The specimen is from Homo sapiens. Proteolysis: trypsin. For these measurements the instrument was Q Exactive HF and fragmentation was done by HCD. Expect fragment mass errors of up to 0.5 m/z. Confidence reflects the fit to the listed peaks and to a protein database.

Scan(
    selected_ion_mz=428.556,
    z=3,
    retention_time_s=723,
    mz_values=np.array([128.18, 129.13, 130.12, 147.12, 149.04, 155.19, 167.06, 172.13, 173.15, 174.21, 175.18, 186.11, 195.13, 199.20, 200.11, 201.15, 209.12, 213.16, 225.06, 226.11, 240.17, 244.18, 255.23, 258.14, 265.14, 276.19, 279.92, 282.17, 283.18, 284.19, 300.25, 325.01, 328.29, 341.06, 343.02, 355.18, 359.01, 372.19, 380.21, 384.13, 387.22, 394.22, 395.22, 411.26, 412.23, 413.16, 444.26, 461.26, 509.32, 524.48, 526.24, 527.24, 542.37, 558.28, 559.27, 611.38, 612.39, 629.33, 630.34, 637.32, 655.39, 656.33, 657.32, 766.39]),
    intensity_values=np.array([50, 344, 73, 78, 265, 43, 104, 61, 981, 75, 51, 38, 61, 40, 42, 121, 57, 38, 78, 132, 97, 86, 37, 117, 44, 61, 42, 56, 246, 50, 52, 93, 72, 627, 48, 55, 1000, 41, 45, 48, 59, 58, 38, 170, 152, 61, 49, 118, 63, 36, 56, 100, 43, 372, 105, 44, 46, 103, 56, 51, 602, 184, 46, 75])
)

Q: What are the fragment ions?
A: y1-H2O = 129.13; y1 = 147.12; a2 = 173.15; b2 = 201.15; b3-H2O = 240.17; b3 = 258.14; y2 = 276.19; y6++ = 328.29; b4 = 372.19; y3-NH3 = 387.22; y4-NH3 = 444.26; y4 = 461.26; y10++ = 542.37; y5 = 558.28; y5 isotope = 559.27; b6 = 629.33; b6 isotope = 630.34; y6 = 655.39; y6 isotope = 656.33

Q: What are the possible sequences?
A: SLGNKEPPGQEK (prob. 99%)

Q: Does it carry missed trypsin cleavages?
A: 1; cleavage was missed after K5.

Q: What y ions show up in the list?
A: y1, y2, y4, y5, y6 and y10.

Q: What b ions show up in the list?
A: b2, b3, b4 and b6.